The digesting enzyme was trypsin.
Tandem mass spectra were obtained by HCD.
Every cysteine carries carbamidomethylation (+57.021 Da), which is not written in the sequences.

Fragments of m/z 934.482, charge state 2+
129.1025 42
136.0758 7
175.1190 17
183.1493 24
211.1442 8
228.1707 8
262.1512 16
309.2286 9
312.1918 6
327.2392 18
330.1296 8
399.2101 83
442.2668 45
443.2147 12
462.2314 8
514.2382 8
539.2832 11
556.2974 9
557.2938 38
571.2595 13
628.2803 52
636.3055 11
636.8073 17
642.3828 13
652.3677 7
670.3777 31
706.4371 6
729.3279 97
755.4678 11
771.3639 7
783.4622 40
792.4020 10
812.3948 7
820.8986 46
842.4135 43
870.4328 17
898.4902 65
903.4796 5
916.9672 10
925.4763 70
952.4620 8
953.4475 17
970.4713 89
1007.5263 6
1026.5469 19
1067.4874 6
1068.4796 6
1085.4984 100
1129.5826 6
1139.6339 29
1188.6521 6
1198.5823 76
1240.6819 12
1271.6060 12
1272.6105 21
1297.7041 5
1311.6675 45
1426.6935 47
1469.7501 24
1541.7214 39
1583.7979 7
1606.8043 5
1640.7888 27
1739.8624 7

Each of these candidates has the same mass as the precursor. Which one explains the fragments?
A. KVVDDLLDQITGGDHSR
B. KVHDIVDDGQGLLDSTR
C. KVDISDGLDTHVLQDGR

A: KVVDDLLDQITGGDHSR. b and y ions with a match: 32 for A, 6 for B and 7 for C.

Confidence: 99%
Marked peaks:
m/z 1085.4984: y10
m/z 729.3279: y7
m/z 970.4713: y9
m/z 399.2101: y3
m/z 1198.5823: y11
m/z 925.4763: precursor-H2O++
m/z 898.4902: b8
m/z 628.2803: y6
m/z 1426.6935: y13
m/z 820.8986: y15++
m/z 1311.6675: y12
m/z 442.2668: b4
m/z 842.4135: y8
m/z 783.4622: b7
m/z 1541.7214: y14
m/z 557.2938: b5
m/z 670.3777: b6
m/z 1139.6339: b10
m/z 1640.7888: y15
m/z 1469.7501: b14
m/z 1026.5469: b9
m/z 327.2392: b3
m/z 175.1190: y1
m/z 953.4475: y9-NH3
m/z 870.4328: y16++
m/z 262.1512: y2
m/z 571.2595: y5
m/z 642.3828: a6
m/z 1240.6819: b11
m/z 443.2147: internal-VDDL
m/z 755.4678: a7
m/z 539.2832: b5-H2O
m/z 309.2286: b3-H2O
m/z 228.1707: b2
m/z 514.2382: y4
m/z 952.4620: y9-H2O
m/z 211.1442: b2-NH3
m/z 330.1296: internal-VDD
m/z 652.3677: b6-H2O
m/z 771.3639: y14++
m/z 1739.8624: y16
m/z 1068.4796: y10-NH3
m/z 1067.4874: y10-H2O
m/z 1297.7041: b12
m/z 1606.8043: b15